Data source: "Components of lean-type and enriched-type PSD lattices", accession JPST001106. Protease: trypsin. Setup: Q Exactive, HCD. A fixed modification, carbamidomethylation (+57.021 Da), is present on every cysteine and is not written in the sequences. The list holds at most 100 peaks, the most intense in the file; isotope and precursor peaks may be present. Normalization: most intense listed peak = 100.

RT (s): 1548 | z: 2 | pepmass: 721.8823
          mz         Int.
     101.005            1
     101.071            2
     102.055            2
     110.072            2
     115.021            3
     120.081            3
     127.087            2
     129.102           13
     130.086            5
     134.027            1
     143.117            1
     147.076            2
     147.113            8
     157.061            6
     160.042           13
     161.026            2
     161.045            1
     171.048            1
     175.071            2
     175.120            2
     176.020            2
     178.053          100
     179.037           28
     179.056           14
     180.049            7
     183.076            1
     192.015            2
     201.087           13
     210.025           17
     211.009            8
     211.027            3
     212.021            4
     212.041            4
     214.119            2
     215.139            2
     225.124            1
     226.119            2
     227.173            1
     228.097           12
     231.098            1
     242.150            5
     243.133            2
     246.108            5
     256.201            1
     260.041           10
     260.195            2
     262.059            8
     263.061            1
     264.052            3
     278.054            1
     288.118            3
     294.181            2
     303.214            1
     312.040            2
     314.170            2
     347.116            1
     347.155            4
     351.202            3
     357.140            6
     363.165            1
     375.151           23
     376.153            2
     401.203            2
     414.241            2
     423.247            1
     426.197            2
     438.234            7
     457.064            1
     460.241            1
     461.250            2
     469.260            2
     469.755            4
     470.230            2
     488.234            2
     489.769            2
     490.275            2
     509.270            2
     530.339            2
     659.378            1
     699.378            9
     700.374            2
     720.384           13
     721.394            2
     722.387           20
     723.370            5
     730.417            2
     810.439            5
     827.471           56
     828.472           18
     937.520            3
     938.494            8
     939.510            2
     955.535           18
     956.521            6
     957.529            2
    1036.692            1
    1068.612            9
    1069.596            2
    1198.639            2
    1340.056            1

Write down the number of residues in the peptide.
The peptide is 13 residues long.

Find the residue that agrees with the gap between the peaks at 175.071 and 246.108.
Between the peaks lies a gap of 71.037, matching alanine (A), for which the residue mass is 71.037.

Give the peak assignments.
y1 147.113
y2 303.214
y4 530.339
y5 659.378
y6 730.417
y7 827.471
y7^2+ 414.241
y8 955.535
y9 1068.612
b2 175.071
b3 246.108
b4 375.151
b5 488.234
y1-H2O 129.102
y1-NH3 130.086
y7-NH3 810.439
y8-H2O 937.520
y8-NH3 938.494
y8-H2O^2+ 469.260
y8-NH3^2+ 469.755
b2-H2O 157.061
b3-H2O 228.097
b4-H2O 357.140
b5-H2O 470.230
a2 147.076
a4 347.155
a5 460.241
int. SAE 288.118
int. AEI 314.170
int. SAEI 401.203
int. QPAE 426.197
immonium Q 101.071
immonium E 102.055
b4 13C 376.153
y7 13C 828.472

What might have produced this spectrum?
SSAEIQPAEQVRK (near certain)

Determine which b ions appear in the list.
b2, b3, b4 and b5.

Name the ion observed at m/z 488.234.
The peak at m/z 488.234 is the ion b5, which here means the first 5 residues (SSAEI), charge 1+.

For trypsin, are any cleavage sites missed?
Missed cleavage count: 1; located after R12.

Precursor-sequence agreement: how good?
The calculated m/z comes out at 721.8835, for an error of -1.7 ppm.